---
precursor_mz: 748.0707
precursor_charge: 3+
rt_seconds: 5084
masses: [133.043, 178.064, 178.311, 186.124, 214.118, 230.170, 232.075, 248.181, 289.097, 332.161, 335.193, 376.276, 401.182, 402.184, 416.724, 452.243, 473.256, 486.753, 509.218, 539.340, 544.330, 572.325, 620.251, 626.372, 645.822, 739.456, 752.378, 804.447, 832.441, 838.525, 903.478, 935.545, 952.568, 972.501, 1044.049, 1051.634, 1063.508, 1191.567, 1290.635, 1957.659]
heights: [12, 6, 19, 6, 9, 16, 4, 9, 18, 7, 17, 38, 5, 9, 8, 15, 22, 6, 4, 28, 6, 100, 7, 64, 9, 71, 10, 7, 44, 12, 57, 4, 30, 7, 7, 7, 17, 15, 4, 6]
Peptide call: (tmt)-NEVPYAC(cam)QVNVLSYK(tmt)
Certainty: firm
Formula: C95[13C]8H162N22[15N]2O29S
Calculated monoisotopic mass: 2241.1869 Da
Error: +1.5 ppm
Cleavages seen: 12 of 14
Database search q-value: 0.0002
Residues whose order the peaks leave open: N1-E2, P4-Y5
Labelled peaks: [(133.043, "imm. C(cam)"), (186.124, "int. VN-CO"), (214.118, "int. VN"), (230.170, "tag ion"), (232.075, "int. AC(cam)"), (289.097, "int. C(cam)Q"), (332.161, "int. PYA"), (376.276, "y1"), (473.256, "b2"), (539.340, "y2"), (544.330, "a3"), (572.325, "b3"), (620.251, "int. PYAC(cam)Q"), (626.372, "y3"), (739.456, "y4"), (804.447, "a5"), (832.441, "b5"), (838.525, "y5"), (903.478, "b6"), (935.545, "y6-NH3"), (952.568, "y6"), (1051.634, "y7"), (1063.508, "b7"), (1191.567, "b8"), (1290.635, "b9")]

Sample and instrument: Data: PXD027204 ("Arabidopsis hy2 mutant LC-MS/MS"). The material is from Arabidopsis thaliana. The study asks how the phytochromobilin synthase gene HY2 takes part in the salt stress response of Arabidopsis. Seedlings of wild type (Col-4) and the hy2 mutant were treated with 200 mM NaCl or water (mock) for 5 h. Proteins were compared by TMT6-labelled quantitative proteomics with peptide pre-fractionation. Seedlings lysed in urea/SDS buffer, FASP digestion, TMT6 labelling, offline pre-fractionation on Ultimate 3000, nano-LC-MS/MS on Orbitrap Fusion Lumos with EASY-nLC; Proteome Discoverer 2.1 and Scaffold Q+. The sample: strain: Col-4; material: seedlings; genotype: wild type; medium: half-strength Murashige and Skoog, 1% sucrose, agar; fraction: 5. The sample was digested using trypsin. Tandem mass spectra were obtained on Orbitrap Fusion Lumos by means of HCD fragmentation.